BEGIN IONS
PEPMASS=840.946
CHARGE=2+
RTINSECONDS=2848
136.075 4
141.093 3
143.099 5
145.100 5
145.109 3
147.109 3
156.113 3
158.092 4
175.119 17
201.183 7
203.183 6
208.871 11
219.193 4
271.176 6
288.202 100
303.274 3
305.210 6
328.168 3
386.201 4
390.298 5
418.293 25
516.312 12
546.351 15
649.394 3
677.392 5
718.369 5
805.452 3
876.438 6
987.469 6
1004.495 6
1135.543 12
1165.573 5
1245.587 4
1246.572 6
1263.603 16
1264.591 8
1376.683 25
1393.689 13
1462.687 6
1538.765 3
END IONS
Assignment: [+304.2054]-LQMQSASDLDLR (confident, 99%)
Molecular formula: C63[13C]7H121N20[15N]O24S; Share of listed intensity explained: 73%; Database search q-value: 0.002; Precursor neutral mass: 1679.877 Da; Termini: one end was not made by the enzyme; Residues the ladder does not order: S5-A6, S7-D8, L9-D10
Labelled peaks: y1-17 = 158.09; y1 = 175.12; y2-17 = 271.18; y2 = 288.20; intact tag = 305.21; y3-17 = 386.20; a1 = 390.30; b1 = 418.29; y4 = 516.31; b2 = 546.35; a3 = 649.39; b3 = 677.39; y6 = 718.37; b4 = 805.45; y8 = 876.44; y9-17 = 987.47; y9 = 1004.50; y10 = 1135.54; b8 = 1165.57; y11-18 = 1245.59; y11-17 = 1246.57; y11 = 1263.60; b10 = 1393.69

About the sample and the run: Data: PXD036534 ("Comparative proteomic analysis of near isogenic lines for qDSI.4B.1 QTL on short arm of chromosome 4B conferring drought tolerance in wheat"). The sample originates from Triticum aestivum. The sample: strain: near-isogenic line pair qDSI.4B.1-8; material: flag leaf; time: 7 days after anthesis; fraction: 8. Enzymatic digestion was performed using trypsin. Mass spectrometer used: Q Exactive HF.